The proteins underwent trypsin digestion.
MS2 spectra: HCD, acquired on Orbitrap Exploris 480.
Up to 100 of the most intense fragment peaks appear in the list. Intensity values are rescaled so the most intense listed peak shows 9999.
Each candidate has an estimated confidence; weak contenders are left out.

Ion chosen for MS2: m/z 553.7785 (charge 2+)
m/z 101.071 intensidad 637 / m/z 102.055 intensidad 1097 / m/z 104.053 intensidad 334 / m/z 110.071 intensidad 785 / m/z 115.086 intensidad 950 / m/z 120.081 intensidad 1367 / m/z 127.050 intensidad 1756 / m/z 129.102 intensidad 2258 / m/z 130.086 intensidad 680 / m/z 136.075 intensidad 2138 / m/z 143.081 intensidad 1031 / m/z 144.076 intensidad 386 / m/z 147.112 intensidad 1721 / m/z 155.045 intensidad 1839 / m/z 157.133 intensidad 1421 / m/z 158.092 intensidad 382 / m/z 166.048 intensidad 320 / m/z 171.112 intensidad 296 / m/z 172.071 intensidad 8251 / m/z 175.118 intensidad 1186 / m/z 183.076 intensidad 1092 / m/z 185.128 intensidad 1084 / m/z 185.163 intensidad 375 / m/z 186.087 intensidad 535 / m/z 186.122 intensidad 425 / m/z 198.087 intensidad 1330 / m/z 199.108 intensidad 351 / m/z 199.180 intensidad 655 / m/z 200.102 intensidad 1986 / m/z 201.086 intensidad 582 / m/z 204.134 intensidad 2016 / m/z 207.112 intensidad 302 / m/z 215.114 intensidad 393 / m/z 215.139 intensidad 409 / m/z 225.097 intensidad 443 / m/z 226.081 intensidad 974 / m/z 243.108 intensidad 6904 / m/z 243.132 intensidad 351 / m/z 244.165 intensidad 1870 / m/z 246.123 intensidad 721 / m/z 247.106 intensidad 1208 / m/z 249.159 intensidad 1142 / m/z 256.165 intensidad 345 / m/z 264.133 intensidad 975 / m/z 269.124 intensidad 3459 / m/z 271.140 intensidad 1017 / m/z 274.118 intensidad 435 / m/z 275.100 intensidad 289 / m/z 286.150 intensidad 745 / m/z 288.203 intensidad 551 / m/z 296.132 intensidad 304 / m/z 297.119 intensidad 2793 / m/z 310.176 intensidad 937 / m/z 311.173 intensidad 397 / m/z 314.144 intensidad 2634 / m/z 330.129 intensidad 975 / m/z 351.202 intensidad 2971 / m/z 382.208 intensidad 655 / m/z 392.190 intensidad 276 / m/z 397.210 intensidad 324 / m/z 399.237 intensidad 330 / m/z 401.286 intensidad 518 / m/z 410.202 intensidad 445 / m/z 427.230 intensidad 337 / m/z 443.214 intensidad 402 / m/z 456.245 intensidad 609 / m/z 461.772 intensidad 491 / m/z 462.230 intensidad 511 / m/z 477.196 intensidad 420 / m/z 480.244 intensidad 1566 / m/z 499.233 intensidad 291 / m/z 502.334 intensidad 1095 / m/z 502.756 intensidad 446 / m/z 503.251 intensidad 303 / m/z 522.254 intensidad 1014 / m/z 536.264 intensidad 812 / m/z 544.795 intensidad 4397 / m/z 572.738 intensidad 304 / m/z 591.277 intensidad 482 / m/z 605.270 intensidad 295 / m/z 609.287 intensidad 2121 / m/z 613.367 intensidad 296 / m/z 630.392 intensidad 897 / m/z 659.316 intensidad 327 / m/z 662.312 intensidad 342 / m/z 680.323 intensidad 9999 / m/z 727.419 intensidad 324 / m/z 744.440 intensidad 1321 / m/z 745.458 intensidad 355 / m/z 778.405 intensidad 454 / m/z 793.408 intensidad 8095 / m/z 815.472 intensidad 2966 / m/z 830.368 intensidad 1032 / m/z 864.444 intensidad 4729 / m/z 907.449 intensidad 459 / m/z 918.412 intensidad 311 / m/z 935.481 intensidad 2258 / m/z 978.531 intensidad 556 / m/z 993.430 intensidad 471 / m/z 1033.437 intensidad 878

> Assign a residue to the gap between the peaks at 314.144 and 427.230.
The residue matching the gap of 113.086 is leucine or isoleucine (L/I), residue mass 113.084.

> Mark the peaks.
147.112 [y1], 204.134 [y2], 351.202 [y3], 480.244 [y4], 609.287 [y5], 680.323 [y6], 793.408 [y7], 397.210 [y7++], 864.444 [y8], 935.481 [y9], 172.071 [b2], 243.108 [b3], 314.144 [b4], 427.230 [b5], 129.102 [y1-H2O], 130.086 [y1-NH3], 186.122 [y2-H2O], 462.230 [y4-H2O], 591.277 [y5-H2O], 662.312 [y6-H2O], 155.045 [b2-NH3], 225.097 [b3-H2O], 226.081 [b3-NH3], 296.132 [b4-H2O], 297.119 [b4-NH3], 410.202 [b5-NH3], 144.076 [a2], 215.114 [a3], 286.150 [a4], 399.237 [a5], 115.086 [AA-CO internal], 143.081 [AA internal], 157.133 [AI-CO internal], 158.092 [NA-CO internal], 183.076 [AE-H2O internal], 185.128 [AI internal], 186.087 [NA internal], 201.086 [AE internal], 256.165 [AAI internal], 330.129 [AEE internal], 443.214 [IAEE internal], 477.196 [AEEF internal], 102.055 [imm. E], 120.081 [imm. F]

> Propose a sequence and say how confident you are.
GNAAIAEEFGK
Confidence: 99%
Competing matches: none close
Likely interfering peptide: QYANQTLLR/2 at m/z 553.80, with 175.118 [y1], 288.203 [y2], 401.286 [y3], 502.334 [y4], 605.270 [b5], 630.392 [y5], 744.440 [y6], 815.472 [y7], 978.531 [y8]